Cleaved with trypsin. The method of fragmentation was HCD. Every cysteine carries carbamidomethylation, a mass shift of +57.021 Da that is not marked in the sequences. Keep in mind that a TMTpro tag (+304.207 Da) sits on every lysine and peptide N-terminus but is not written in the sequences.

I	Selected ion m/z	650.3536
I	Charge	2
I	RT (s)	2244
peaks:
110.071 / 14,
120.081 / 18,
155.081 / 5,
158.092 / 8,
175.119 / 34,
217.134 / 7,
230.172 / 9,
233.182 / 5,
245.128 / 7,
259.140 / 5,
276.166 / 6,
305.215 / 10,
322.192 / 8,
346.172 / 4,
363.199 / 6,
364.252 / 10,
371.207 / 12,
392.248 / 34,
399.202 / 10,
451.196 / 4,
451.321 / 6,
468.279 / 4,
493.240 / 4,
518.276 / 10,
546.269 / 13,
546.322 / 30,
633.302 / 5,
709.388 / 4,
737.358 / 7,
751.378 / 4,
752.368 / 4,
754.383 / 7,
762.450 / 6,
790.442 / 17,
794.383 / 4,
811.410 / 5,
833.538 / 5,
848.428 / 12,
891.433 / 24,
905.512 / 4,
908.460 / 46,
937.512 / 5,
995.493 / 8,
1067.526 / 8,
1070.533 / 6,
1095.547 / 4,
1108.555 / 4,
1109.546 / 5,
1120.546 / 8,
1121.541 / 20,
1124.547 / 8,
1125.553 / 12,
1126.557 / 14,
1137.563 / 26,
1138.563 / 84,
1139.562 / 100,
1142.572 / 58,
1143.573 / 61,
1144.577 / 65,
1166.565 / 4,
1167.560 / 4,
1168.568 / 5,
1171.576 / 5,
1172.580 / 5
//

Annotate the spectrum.
| m/z | ion |
|---|---|
| 175.119 | y1 +R |
| 276.166 | y2 +T |
| 363.199 | y3 +S |
| 754.383 | y6 +PFF |
| 811.410 | y7 +G |
| 908.460 | y8 +P |
| 392.248 | b1 +S |
| 546.322 | b3 +PG |
| 790.442 | b5 +PF |
| 937.512 | b6 +F |
| 158.092 | y1-NH3 |
| 259.140 | y2-NH3 |
| 346.172 | y3-NH3 |
| 493.240 | y4-NH3 |
| 737.358 | y6-NH3 |
| 794.383 | y7-NH3 |
| 891.433 | y8-NH3 |
| 364.252 | a1 |
| 762.450 | a5 |
| 399.202 | internal-PGPF |
| 546.269 | internal-PGPFF |
| 633.302 | internal-PGPFFS |
| 120.081 | immonium F |
| 305.215 | intact tag |

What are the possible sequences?
* SPGPFFSTR, 99%

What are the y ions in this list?
y1, y2, y3, y6, y7 and y8.

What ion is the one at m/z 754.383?
Identity of m/z 754.383: y6 - the last 6 residues (PFFSTR), charge 1+.

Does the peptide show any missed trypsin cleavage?
It has none.

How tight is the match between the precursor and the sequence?
The computed m/z is 650.3545; the error is therefore -1.3 ppm.